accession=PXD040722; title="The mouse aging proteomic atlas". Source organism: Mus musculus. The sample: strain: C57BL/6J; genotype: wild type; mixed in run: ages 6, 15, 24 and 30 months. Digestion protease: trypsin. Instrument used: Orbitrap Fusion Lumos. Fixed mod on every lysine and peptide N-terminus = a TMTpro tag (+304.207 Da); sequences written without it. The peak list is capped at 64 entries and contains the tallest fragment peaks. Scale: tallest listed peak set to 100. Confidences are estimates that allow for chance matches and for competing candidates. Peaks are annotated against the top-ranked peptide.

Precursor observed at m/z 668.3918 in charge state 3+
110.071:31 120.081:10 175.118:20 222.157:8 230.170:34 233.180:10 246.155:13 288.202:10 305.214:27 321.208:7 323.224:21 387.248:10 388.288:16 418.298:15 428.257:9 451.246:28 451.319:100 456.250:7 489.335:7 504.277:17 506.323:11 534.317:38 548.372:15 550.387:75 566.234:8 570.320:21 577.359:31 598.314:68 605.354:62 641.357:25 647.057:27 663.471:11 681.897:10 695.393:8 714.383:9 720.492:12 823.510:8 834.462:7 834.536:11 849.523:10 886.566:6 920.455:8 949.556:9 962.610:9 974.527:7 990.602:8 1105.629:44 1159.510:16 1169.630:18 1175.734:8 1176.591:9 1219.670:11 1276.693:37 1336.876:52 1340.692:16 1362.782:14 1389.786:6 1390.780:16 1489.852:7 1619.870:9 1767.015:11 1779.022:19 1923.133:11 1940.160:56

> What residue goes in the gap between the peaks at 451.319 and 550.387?
Between the peaks lies a gap of 99.068, matching valine (V), for which the residue mass is 99.068.

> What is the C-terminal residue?
Lysine [K].

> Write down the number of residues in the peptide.
The peptide has 12 residues.

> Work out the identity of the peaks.
120.081 is immonium F; 305.214 is tag ion; 451.319 is y1; 550.387 is y2; 647.057 is precursor-CH4SO+++; 663.471 is y3; 720.492 is y4; 834.536 is y5; 949.556 is y6; 990.602 is b6-CH4SO; 1105.629 is b7-CH4SO; 1169.630 is b7; 1219.670 is b8-CH4SO; 1276.693 is b9-CH4SO; 1340.692 is b9; 1389.786 is b10-CH4SO

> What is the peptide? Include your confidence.
* RFSM[Oxidation]VIDNGIVK, probability 99%

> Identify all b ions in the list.
b7 and b9.

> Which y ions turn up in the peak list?
y1, y2, y3, y4, y5 and y6.

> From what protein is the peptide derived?
Peroxiredoxin-5, mitochondrial (Prdx5, P99029), residues 176 to 187.

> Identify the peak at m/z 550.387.
The m/z 550.387 peak is y2, meaning the last 2 residues (VK), charge 1+.